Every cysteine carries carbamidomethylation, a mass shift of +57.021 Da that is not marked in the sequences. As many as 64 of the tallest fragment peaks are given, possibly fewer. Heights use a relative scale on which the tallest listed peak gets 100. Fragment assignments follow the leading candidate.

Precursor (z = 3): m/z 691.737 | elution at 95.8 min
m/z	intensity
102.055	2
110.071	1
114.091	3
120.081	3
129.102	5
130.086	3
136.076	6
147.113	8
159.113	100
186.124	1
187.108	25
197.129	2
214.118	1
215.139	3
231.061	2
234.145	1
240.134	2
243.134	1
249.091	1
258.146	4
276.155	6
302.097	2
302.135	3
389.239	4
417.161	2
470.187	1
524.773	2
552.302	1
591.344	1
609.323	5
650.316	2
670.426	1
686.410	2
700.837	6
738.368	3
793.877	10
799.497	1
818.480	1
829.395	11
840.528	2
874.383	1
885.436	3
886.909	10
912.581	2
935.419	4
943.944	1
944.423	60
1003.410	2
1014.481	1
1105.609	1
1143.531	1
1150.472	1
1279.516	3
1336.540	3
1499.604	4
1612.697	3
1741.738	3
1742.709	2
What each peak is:
147.113  y1 +K
234.145  y2 +S
686.410  y6
799.497  y7 +L
912.581  y8 +I
215.139  b2 +LT
524.773  b9++
129.102  y1-H2O
130.086  y1-NH3
197.129  b2-H2O
102.055  immonium E
110.071  immonium H
Plausible peptides: {"LTLKNPDEHIILPEIISK": "90%"}
Modifications: none | Calculated monoisotopic mass: 2072.1881 Da | Bonds covered: 7 of 17 | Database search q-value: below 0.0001 | Neutral mass: 2072.189 Da
Further peaks fit a co-eluting peptide: SVDDAWTREEFEGYLEK, 3+, precursor 691.99. Ions: b2 187.108, y2 276.155, b3 302.135, y3 389.239, b4 417.161, y4 552.302, y5 609.323, y6 738.368, y7 885.436, y8 1014.481

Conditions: Cleaved with trypsin. The peptide ions were fragmented by HCD; the mass spectrometer was Orbitrap Exploris 480.